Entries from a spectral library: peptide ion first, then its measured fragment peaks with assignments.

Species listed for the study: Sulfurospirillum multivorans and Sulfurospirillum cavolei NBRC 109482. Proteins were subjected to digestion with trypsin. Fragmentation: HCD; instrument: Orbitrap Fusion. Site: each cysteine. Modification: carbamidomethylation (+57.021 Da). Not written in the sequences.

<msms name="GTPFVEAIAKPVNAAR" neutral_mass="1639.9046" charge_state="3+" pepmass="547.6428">
<mz>129.102 131.082 159.076 169.134 173.452 175.119 200.139 217.133 219.149 229.118 245.128 247.144 300.155 314.182 344.197 378.230 385.208 413.748 431.236 447.224 470.291 473.240 494.953 505.809 516.282 530.305 541.639 544.277 570.331 619.865 627.358 657.361 693.399 728.398 741.926 755.453 826.490 939.575 1010.612 1139.654</mz>
<abundance>36 18 15 3 4 5 12 37 5 4 35 4 10 21 14 7 3 4 10 5 6 11 46 17 4 6 3 22 24 53 100 9 38 6 33 18 32 11 9 8</abundance>
<label>"" "a2" "b2" "" "" "y1" "internal AK" "internal PF-CO" "internal FV-CO" "internal VE" "internal PF" "internal FV" "internal VEA" "y6++" "internal PFV" "y7++" "internal EAIA" "y8++" "y4" "internal FVEA" "y9++" "internal PFVE" "y14+++" "y10++" "" "y5" "parent-H2O+++" "internal PFVEA" "y11++" "y12++" "y6" "internal PFVEAI" "y13++" "" "y14++" "y7" "y8" "y9" "y10" "y11"</label>
</msms>
Estimated confidence: 0.99

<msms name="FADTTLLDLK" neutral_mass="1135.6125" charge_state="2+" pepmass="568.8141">
<mz>103.054 110.071 120.081 129.102 130.086 136.076 141.066 143.118 147.113 175.119 187.071 191.118 201.123 215.139 217.082 219.113 223.155 244.166 249.123 251.150 260.197 288.203 334.140 338.182 375.224 413.203 431.214 488.308 547.303 601.393 658.331 659.326 660.387 702.441 803.488 861.451 900.506 918.515 985.530 989.553</mz>
<abundance>10 28 100 41 9 16 8 9 21 9 8 73 10 9 8 36 7 14 7 10 27 9 11 7 15 7 8 14 13 12 7 7 13 16 23 10 8 69 7 33</abundance>
<label>"" "" "immonium F" "y1-H2O" "y1-NH3" "" "" "" "y1" "" "internal AD" "a2" "" "internal TL" "internal DT" "b2" "" "" "" "" "y2" "" "b3" "" "y3" "" "internal DTTL" "y4" "" "y5" "" "" "" "y6" "y7" "" "y8-H2O" "y8" "" "y9"</label>
</msms>
Estimated confidence: 0.99